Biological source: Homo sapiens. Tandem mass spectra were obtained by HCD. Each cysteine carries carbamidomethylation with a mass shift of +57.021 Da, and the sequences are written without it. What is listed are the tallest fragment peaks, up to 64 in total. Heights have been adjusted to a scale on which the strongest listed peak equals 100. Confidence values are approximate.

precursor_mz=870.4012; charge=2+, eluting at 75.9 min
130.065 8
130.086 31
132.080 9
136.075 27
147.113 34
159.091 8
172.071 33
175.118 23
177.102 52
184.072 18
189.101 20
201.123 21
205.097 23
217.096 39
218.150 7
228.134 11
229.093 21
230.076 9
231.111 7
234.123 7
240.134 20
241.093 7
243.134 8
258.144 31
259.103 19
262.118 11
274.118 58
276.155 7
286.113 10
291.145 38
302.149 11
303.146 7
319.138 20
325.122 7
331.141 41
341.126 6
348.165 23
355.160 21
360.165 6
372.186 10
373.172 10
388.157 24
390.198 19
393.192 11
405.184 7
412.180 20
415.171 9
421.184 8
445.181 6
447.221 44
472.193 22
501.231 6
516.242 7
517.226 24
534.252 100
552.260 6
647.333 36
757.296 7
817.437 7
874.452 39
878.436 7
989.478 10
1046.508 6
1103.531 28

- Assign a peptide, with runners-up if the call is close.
  GGFGGGFGGGDGGLLSGNEK
Confidence: confident

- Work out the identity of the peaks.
  y1-NH3 at 130.086, y1 at 147.113, internal-GN at 172.071, internal-GF-CO at 177.102, internal-LS at 201.123, internal-GF at 205.097, internal-GGL at 228.134, internal-GGD at 230.076, a3 at 234.123, internal-SGN-H2O at 241.093, y2-H2O at 258.144, internal-SGN at 259.103, b3 at 262.118, y2 at 276.155, a4 at 291.145, b4 at 319.138, y3-H2O at 372.186, y3-NH3 at 373.172, y3 at 390.198, b6-H2O at 415.171, y4 at 447.221, y5-H2O at 516.242, y5-NH3 at 517.226, y5 at 534.252, y12 2+ at 552.260, y6 at 647.333, y8 at 817.437, y9 at 874.452, y10 at 989.478, y11 at 1046.508, y12 at 1103.531

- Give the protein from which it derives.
  Keratin, type I cytoskeletal 15 (KRT15, P19012), residues 87 to 106.